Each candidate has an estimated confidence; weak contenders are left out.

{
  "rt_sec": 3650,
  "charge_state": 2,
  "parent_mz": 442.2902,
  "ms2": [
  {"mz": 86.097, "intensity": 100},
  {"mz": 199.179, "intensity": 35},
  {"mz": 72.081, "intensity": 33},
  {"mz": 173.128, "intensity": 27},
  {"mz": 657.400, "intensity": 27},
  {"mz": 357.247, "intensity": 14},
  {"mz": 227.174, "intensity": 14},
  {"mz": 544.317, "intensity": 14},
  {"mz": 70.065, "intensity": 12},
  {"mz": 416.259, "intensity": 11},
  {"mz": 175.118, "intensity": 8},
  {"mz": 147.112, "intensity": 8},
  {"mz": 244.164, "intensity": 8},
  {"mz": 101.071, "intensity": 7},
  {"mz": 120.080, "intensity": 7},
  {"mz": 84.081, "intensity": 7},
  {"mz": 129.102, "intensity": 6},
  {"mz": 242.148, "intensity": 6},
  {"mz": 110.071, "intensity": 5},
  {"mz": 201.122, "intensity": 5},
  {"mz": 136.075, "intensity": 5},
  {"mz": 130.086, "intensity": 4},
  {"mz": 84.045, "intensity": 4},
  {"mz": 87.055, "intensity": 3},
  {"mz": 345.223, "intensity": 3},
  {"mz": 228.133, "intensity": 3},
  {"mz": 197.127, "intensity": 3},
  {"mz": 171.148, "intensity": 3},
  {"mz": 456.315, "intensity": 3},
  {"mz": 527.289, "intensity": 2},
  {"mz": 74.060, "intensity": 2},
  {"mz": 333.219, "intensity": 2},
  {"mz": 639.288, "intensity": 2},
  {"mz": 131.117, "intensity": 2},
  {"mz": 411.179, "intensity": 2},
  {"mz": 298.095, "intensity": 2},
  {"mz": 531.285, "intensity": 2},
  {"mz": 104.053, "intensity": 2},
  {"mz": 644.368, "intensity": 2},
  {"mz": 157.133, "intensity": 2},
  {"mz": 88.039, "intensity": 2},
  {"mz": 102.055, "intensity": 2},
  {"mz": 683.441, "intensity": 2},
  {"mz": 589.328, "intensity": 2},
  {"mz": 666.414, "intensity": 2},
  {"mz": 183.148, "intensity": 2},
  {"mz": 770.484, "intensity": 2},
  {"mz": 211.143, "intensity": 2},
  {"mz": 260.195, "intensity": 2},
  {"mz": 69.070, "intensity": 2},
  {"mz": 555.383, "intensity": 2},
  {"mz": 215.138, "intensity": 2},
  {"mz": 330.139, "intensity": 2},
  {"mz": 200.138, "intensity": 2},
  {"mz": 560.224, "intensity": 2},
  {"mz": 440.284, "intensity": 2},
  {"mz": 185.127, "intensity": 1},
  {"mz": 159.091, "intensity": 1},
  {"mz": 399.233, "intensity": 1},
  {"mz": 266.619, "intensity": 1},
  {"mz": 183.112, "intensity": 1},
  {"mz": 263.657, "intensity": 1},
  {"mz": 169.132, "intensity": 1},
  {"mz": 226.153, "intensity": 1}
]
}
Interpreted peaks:
mz,ion
175.12,y1+
345.22,y3+
416.26,y4+
544.32,y5+
657.40,y6+
770.48,y7+
227.17,b2+
399.23,y4-NH3+
527.29,y5-NH3+
199.18,a2+
242.15,internal IQ
84.05,Imm-Q-NH3
86.10,Imm-L/I
101.07,Imm-Q
Proposed peptide: LIIQAGIR
Probability correct: 0.99
Modified residues: none
Precursor error: +0.9 ppm
Matched intensity: 52%
Backbone bonds with an ion: 6 of 7
Residues the ladder does not order: G6-I7

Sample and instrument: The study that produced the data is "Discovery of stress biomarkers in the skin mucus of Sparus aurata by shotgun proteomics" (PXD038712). Biological source: Sparus aurata. Recorded for this sample: material: skin mucus; treatment: hypoxia. The proteins were cleaved with trypsin. Spectrometer: Q Exactive.